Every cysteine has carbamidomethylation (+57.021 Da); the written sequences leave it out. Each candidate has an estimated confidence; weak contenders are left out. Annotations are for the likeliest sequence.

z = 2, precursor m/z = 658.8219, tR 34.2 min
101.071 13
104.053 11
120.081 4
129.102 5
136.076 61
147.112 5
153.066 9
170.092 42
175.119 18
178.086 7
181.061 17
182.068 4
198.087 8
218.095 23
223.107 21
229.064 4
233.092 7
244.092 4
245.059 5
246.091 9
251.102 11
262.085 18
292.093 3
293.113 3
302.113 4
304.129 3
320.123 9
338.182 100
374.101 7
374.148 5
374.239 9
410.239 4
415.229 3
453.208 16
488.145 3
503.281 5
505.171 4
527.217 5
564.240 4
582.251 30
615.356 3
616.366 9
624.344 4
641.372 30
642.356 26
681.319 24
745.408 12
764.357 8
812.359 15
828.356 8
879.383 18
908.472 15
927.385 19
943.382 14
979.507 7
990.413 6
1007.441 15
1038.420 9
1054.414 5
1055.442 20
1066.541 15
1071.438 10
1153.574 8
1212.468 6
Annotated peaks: y1-H2O (129.102); immonium Y (136.076); y1 (147.112); a2 (223.107); b2-H2O (233.092); b2 (251.102); b3-H2O (320.123); y4 (374.239); y5 (503.281); y6 (616.366); y7 (745.408); y8 (908.472); y9 (979.507); y10 (1066.541); y11 (1153.574)
Best candidate: YSSAYELEGAVK [high, 99%]
PTMs: none
Calculated monoisotopic mass: 1315.6296 Da
Precursor error: -0.3 ppm
Share of listed intensity explained: 24%
Backbone bonds with an ion: 9 of 11
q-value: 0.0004
Organism: Mycobacterium tuberculosis
Precursor neutral mass: 1315.629 Da
Residues the ladder does not order: G9-V11
Probable co-eluting peptide: NM[+15.9949]QDMVEDYR, 2+, precursor 658.77. Ions: y1 (175.119); b2 (262.085); y2 (338.182); y3 (453.208); b4 (505.171); y4 (582.251); y5 (681.319); y6 (812.359); y7 (927.385); y8 (1055.442)

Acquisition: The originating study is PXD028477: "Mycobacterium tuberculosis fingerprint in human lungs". Organisms in this study: Homo sapiens and Mycobacterium tuberculosis H37Rv. Experimental condition: material: exhaled breath condensate; extract: total protein, trypsin digest. Digestion protease: trypsin. The measurements were made on Q Exactive HF-X.